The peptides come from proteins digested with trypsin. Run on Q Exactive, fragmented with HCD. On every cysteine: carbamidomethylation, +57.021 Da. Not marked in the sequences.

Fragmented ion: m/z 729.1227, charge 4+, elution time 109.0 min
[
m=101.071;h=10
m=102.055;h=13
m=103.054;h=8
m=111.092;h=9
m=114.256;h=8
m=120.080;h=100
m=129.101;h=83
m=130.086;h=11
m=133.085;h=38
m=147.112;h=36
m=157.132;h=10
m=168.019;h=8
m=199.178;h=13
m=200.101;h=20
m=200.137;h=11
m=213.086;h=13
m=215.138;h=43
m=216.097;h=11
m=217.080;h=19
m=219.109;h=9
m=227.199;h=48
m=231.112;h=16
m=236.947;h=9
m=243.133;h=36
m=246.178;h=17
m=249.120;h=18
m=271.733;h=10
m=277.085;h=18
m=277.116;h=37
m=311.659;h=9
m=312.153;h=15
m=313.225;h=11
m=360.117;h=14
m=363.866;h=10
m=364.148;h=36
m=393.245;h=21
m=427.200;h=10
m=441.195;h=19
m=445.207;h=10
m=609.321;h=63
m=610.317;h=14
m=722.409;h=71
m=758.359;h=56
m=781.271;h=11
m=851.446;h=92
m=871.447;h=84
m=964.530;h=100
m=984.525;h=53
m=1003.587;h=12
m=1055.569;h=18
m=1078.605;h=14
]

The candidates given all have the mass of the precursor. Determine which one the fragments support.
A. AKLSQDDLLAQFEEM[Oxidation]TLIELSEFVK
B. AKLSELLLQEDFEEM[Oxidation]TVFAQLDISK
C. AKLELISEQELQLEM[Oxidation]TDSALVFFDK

Selected: A, AKLSQDDLLAQFEEM[Oxidation]TLIELSEFVK. Match counts for b and y ions: 13 for A, 3 for B and 3 for C.

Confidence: firm
What each peak is:
- 101.07: Imm-Q
- 102.06: Imm-E
- 120.08: Imm-F
- 129.10: y1-H2O+
- 130.09: y1-NH3+
- 147.11: y1+
- 200.10: internal AQ
- 200.14: b2+
- 215.14: internal TL
- 216.10: internal SQ
- 217.08: internal SE
- 243.13: internal IE
- 246.18: y2+
- 249.12: internal FE-CO
- 277.09: internal EM[Oxidation]
- 277.12: internal FE
- 313.23: b3+
- 364.15: internal SEF
- 393.25: y3+
- 609.32: y5+
- 722.41: y6+
- 758.36: b7+
- 851.45: y7+
- 871.45: b8+
- 964.53: y8+
- 984.53: b9+
- 1055.57: b10+